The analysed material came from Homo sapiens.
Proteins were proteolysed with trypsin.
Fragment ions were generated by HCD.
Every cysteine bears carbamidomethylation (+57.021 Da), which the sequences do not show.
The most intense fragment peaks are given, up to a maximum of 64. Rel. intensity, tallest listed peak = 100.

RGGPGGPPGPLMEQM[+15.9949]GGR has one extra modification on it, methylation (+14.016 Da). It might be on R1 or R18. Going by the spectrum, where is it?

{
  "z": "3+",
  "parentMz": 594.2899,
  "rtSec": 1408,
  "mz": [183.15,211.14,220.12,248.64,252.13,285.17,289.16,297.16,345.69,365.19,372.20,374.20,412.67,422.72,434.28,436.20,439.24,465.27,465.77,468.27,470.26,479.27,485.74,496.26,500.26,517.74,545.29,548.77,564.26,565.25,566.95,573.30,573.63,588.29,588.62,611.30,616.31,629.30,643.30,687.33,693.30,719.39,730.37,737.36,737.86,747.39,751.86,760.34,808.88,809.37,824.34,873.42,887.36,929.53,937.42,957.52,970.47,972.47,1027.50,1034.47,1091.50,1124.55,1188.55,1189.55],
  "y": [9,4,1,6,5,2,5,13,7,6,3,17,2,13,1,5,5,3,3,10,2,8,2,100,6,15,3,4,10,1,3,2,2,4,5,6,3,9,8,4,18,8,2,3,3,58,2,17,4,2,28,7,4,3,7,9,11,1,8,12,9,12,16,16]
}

Answer: R1 (R[+14.0157]GGPGGPPGPLMEQM[+15.9949]GGR). With the modification on R1 there is a fit to b6 at 496.26, b9 at 747.39 and y7 at 824.34; with it on R18 there is not.

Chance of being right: 99%
Peak annotations: int(PL-CO) 183.15, int(PL) 211.14, b5^2 220.12, b6^2 248.64, int(GPP) 252.13, b3 285.17, y3 289.16, b7^2 297.16, b8^2 345.69, b4-NH3 365.19, y4-CH4SO 372.20, b9^2 374.20, y7^2 412.67, b10^2 422.72, y4 436.20, b5 439.24, a6 468.27, b11-H2O^2 470.26, b11^2 479.27, y9-CH4SO^2 485.74, b6 496.26, y5-CH4SO 500.26, y9^2 517.74, y5 564.26, precursor-H2O^3 588.29, precursor-NH3^3 588.62, y12-CH4SO^2 611.30, y6-CH4SO 629.30, y12^2 643.30, y6 693.30, a9 719.39, b9-NH3 730.37, b9 747.39, y7-CH4SO 760.34, y7 824.34, y8-CH4SO 873.42, a11 929.53, y8 937.42, b11 957.52, y9-CH4SO 970.47, y10-CH4SO 1027.50, y9 1034.47, y10 1091.50, y11-CH4SO 1124.55, y11 1188.55, y11 isotope 1189.55